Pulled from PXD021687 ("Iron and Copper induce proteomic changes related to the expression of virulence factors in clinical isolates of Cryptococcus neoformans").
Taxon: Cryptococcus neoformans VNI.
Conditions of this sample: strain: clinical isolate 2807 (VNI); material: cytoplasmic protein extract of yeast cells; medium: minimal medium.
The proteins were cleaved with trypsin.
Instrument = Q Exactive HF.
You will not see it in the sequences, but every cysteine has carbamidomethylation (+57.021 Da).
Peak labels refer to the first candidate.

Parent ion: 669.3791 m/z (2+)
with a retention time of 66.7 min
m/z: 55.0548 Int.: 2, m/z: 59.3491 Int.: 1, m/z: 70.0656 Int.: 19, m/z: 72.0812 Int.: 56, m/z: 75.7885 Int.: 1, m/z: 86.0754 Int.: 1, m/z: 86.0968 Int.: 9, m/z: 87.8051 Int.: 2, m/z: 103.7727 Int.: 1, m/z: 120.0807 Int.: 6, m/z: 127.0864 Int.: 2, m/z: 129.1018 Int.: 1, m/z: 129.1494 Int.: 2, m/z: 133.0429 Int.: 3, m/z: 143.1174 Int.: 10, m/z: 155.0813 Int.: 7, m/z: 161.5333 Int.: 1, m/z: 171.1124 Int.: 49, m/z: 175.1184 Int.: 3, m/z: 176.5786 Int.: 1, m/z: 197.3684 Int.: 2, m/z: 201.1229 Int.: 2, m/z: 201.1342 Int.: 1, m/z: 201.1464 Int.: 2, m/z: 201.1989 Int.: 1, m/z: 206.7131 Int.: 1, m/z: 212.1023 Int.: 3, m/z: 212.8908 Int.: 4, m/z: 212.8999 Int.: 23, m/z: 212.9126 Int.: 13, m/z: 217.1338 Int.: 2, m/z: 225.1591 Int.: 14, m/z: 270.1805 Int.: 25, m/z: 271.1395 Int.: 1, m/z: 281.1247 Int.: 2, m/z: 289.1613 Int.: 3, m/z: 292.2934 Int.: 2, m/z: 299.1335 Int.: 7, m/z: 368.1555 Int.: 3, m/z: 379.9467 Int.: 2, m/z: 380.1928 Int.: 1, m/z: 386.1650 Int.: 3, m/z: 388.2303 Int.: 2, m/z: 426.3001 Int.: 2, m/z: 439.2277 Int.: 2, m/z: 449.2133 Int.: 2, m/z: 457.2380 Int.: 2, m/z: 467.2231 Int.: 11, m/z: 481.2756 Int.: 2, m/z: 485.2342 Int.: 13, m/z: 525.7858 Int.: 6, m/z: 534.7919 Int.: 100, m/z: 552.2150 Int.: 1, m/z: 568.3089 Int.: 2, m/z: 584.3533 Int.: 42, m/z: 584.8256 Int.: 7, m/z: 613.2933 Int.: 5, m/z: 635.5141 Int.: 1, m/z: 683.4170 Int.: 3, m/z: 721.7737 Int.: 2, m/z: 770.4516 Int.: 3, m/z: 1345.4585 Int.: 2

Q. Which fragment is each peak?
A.
- y1 +R, 175.1184
- y2 +N, 289.1613
- y3 +V, 388.2303
- y5 +PV, 584.3533
- y6 +V, 683.4170
- y7 +S, 770.4516
- y11^2, 534.7919
- b2 +GI, 171.1124
- b3 +V, 270.1805
- b6 +PGG, 481.2756
- b7 +S, 568.3089
- y11-H2O^2, 525.7858
- a2, 143.1174
- internal PG-CO, 127.0864
- internal PG, 155.0813
- internal PGG, 212.1023
- internal PGGS, 299.1335
- internal PGGSS, 386.1650
- internal PGGSSV, 485.2342
- imm(P), 70.0656
- imm(V), 72.0812
- imm(L/I), 86.0968

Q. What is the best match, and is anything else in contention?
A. GIVPGGSSVPVVNR
Confidence: high

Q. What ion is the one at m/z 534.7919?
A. The m/z 534.7919 peak is y11^2, meaning the last 11 residues (PGGSSVPVVNR), charge 2+.